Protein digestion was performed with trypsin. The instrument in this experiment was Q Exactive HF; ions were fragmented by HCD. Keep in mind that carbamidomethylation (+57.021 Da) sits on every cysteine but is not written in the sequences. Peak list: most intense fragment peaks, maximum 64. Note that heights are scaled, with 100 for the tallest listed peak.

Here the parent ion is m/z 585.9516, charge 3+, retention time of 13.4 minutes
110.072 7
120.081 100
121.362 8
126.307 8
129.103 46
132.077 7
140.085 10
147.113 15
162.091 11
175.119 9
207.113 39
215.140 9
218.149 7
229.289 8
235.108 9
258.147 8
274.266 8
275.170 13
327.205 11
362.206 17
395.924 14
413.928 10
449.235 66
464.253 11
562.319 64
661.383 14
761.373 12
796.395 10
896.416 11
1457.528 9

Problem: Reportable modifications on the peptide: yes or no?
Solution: The answer is no.

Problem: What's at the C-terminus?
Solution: Lysine, K.

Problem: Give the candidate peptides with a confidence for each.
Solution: FSTEKDESGNVISSGAK
Confidence: firm

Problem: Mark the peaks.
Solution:
- immonium F, 120.08
- y1-H2O, 129.10
- y1, 147.11
- a2, 207.11
- y2, 218.15
- b2, 235.11
- y3-NH3, 258.15
- y3, 275.17
- int(NVI), 327.21
- y4, 362.21
- y5, 449.24
- y6, 562.32
- y7, 661.38
- y15^2, 761.37

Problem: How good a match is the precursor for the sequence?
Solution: The error is +0.4 ppm relative to the theoretical m/z of 585.9514.

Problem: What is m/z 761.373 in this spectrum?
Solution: What appears at m/z 761.373 is y15^2, namely the last 15 residues (TEKDESGNVISSGAK), charge 2+.

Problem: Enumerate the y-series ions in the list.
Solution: y1, y2, y3, y4, y5, y6, y7 and y15.